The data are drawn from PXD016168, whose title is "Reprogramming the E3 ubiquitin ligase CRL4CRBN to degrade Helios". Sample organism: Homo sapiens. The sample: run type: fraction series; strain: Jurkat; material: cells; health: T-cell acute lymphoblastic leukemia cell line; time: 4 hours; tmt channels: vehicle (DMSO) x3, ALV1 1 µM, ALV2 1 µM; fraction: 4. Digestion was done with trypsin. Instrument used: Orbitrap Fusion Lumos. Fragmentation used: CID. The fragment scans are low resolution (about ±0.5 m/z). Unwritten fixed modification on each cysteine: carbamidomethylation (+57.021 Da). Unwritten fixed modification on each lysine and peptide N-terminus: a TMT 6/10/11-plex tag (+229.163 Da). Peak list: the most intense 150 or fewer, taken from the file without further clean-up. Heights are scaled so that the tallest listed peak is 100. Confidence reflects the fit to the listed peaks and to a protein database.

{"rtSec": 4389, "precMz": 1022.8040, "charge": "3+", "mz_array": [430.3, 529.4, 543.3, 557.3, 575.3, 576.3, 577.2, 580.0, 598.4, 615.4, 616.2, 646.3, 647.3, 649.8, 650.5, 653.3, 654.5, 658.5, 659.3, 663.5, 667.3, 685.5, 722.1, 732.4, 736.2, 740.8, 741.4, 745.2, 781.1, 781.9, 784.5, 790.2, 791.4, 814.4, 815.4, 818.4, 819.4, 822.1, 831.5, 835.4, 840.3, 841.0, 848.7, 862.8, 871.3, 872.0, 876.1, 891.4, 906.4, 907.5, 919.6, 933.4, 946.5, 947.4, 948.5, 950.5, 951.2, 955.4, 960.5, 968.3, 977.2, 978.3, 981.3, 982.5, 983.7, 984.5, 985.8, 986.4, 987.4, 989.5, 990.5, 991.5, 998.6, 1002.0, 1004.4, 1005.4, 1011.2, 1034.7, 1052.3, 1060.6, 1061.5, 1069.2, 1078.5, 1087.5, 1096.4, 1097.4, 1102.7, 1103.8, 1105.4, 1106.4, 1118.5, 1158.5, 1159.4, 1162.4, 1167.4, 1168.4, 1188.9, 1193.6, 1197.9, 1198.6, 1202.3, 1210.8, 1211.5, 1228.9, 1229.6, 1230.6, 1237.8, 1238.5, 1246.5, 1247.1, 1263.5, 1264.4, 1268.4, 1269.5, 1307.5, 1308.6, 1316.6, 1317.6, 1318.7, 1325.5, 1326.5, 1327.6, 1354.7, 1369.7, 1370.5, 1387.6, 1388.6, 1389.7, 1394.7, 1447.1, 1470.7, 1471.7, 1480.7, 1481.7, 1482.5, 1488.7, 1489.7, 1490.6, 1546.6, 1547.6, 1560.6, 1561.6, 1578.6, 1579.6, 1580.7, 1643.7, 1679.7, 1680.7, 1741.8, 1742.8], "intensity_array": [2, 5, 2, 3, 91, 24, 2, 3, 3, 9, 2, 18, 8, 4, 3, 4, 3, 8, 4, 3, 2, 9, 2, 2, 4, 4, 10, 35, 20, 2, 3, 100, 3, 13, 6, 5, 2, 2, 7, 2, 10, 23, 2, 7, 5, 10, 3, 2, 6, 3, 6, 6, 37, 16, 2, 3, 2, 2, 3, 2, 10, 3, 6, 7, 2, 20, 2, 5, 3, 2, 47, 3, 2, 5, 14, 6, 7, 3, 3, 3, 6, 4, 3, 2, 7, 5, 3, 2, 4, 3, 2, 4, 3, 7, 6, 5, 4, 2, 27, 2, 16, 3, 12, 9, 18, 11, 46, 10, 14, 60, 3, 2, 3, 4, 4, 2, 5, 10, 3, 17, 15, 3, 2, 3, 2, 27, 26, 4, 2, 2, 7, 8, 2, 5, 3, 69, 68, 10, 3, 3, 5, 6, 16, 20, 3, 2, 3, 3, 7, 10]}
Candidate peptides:
1. SIVECQPDASATPGVGTADS(+79.97)PAAPTDSR, confident
Chemical formula: C120[13C]4H202N34[15N]O51PS
Calculated monoisotopic mass: 3065.3852 Da
Backbone bonds with an ion: 19 of 27
Source protein: Treslin (TICRR, Q7Z2Z1)
Location: 1394-1421
Peak annotations:
430.3 b2+
529.4 b3+
557.3 y5-H2O+
575.3 y5+
576.3 y5+ isotope
615.4 b9++
646.3 y6+
647.3 y6+ isotope
658.5 b4+
659.3 b4+ isotope
741.4 y15++
790.2 y16++
814.4 y8+
815.4 y8+ isotope
818.4 b5+
819.4 b5+ isotope
840.3 y17++
946.5 b6+
947.4 b6+ isotope
977.2 b18-H2O++
981.3 y9+
990.5 p-H3PO4+++
1096.4 y10+
1097.4 y10+ isotope
1158.5 b8+
1159.4 b8+ isotope
1167.4 y11+
1168.4 y11+ isotope
1197.9 b23-H3PO4++
1229.6 b9+
1230.6 b9+ isotope
1237.8 b23-H2O++
1246.5 b23++
1268.4 y12+
1307.5 y13-H2O+
1308.6 y13-H2O+ isotope
1316.6 b10+
1325.5 y13+
1326.5 y13+ isotope
1369.7 b11-H2O+
1370.5 b11-H2O+ isotope
1387.6 b11+
1388.6 b11+ isotope
1470.7 b12-H2O+
1471.7 b12-NH3+
1480.7 y16-H3PO4+
1481.7 y15+
1488.7 b12+
1489.7 b12+ isotope
1578.6 y16+
1579.6 y16+ isotope
1679.7 y17+
1680.7 y17+ isotope
1741.8 b15+